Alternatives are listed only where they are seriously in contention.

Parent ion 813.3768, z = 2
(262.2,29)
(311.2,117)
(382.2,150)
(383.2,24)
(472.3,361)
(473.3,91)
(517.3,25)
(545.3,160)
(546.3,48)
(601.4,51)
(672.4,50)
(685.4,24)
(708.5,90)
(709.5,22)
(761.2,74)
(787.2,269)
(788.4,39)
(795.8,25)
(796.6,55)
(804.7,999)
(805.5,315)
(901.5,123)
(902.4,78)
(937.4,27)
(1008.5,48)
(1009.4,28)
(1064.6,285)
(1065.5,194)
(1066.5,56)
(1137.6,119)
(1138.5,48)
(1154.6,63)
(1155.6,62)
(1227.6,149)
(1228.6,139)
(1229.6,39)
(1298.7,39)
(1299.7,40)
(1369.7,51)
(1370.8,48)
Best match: QQAAYYNDAEPIDK (near certain, 99%)
PTMs: none; Molecular formula: C71H104N18O26; Monoisotopic mass: 1624.7369 Da; Precursor error: +1.3 ppm; Intensity explained: 79%; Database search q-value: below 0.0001; Neutral mass: 1624.739 Da; Stretches of unproven order: N7-D8, P11-I12, D13-K14
Fragment annotation: 804.7 precursor-H2O^2 | 472.3 y4 | 1064.6 y9 | 1065.5 y9+i | 545.3 b5-NH3 | 382.2 b4-NH3 | 1227.6 y10 | 1228.6 y10+i | 901.5 y8 | 1137.6 b10-NH3 | 311.2 b3-NH3 | 473.3 y4+i | 708.5 b6-NH3 | 902.4 y8+i | 1154.6 b10 | 601.4 y5 | 1369.7 y12 | 672.4 y6 | 546.3 b5-NH3+i | 1370.8 y12+i | 1008.5 b9-NH3 | 1138.5 b10-NH3+i | 1299.7 y11+i | 1298.7 y11 | 262.2 y2 | 1009.4 b9-NH3+i | 937.4 b8-NH3 | 685.4 y12^2 | 383.2 b4-NH3+i | 709.5 b6-NH3+i

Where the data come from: The sample was obtained from Eubacterium limosum. Conditions of this sample: strain: ATCC 8486; material: cells; medium: defined medium with 50 mM proline betaine; treatment: growth substrate proline betaine. Proteolysis: trypsin. Acquisition instrument: Orbitrap Fusion. Fragment tolerance: 0.5 m/z.